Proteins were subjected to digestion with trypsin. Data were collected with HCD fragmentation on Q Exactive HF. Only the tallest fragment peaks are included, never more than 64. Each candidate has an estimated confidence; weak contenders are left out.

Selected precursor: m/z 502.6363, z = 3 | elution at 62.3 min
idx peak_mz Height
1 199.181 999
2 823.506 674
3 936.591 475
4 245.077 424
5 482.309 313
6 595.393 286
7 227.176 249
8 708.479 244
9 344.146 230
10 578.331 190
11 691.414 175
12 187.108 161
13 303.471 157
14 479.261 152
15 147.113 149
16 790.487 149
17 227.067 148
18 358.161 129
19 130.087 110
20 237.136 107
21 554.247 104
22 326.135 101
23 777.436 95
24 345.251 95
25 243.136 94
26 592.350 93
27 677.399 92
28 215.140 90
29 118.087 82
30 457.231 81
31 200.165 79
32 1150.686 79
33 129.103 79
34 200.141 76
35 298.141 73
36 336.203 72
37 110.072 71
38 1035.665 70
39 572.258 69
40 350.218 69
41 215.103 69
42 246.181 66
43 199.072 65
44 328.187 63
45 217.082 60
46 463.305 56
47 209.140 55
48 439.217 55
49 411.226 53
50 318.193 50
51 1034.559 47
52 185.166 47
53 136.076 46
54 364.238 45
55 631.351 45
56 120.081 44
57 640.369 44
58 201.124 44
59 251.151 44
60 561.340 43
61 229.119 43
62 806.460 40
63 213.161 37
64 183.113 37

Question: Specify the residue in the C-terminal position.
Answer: K, lysine.

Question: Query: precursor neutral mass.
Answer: 1504.887 Da, calculated as (m/z − 1.00728) × 3.

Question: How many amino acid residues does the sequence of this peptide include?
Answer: The peptide has 13 residues.

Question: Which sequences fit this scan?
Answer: LIEDVLDIIHVVK
Probability: 0.99

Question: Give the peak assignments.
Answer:
147.113,y1 +K
246.181,y2 +V
345.251,y3 +V
482.309,y4 +H
595.393,y5 +I
708.479,y6 +I
823.506,y7 +D
936.591,y8 +L
1035.665,y9 +V
1150.686,y10 +D
640.369,y11²⁺ +E
227.176,b2 +LI
129.103,y1-H2O
130.087,y1-NH3
199.181,a2
185.166,int. VL-CO
187.108,int. DV-CO
201.124,int. LD-CO
209.140,int. HV-CO
213.161,int. VL
215.103,int. DV
215.140,int. IE-CO
217.082,int. ED-CO
227.067,int. ED-H2O
229.119,int. LD
237.136,int. HV
243.136,int. IE
245.077,int. ED
251.151,int. IH
326.135,int. EDV-H2O
328.187,int. DVL
336.203,int. HVV
344.146,int. EDV
350.218,int. IHV
358.161,int. IED
364.238,int. IIH
457.231,int. IEDV
463.305,int. IIHV
479.261,int. DIIH
110.072,H immonium

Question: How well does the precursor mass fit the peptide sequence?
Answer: Taking 502.6361 as the calculated m/z, the error equals +0.4 ppm.

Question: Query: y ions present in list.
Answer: y1, y2, y3, y4, y5, y6, y7, y8, y9, y10 and y11.